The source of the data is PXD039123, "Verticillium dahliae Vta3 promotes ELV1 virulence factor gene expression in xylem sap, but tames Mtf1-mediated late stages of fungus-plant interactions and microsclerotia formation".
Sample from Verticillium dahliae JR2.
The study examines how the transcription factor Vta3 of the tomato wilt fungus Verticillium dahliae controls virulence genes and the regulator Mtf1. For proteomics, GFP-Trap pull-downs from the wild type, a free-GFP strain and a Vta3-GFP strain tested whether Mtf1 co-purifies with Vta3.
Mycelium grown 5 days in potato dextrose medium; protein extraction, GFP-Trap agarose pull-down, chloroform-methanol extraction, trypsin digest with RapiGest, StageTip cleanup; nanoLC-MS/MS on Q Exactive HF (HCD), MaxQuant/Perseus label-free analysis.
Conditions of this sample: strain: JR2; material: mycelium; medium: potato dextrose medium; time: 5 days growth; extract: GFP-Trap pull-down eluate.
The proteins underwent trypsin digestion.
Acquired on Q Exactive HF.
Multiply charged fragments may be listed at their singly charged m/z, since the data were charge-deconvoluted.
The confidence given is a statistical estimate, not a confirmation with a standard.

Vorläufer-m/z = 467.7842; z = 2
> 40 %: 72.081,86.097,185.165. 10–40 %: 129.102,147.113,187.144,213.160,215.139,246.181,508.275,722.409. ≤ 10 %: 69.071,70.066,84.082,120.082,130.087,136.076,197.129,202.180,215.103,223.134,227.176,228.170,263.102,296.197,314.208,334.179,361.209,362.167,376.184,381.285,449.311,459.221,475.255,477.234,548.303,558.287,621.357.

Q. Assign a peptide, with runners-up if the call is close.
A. VITIFDVK (confidence 99%)

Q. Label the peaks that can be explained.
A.
185.165	a2
86.097	imm L/I
72.081	imm V
246.181	y2
187.144	internal IT-CO
215.139	internal IT
722.409	y6
213.160	b2
147.113	y1
508.275	y4
129.102	y1-H2O
477.234	internal TIFD
361.209	y3
130.087	y1-NH3
263.102	internal FD
621.357	y5
84.082	imm K-NH3
296.197	b3-H2O
120.082	imm F
228.170	y2-H2O
197.129	internal IT-H2O
376.184	internal IFD
314.208	b3
215.103	internal DV
475.255	internal IFDV

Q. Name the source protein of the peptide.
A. Activator of Hsp90 ATPase AHSA1-like N-terminal domain-containing protein (BJF96_g2998, A0A2J8EUH5), residues 61 to 68.

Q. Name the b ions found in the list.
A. b2 and b3.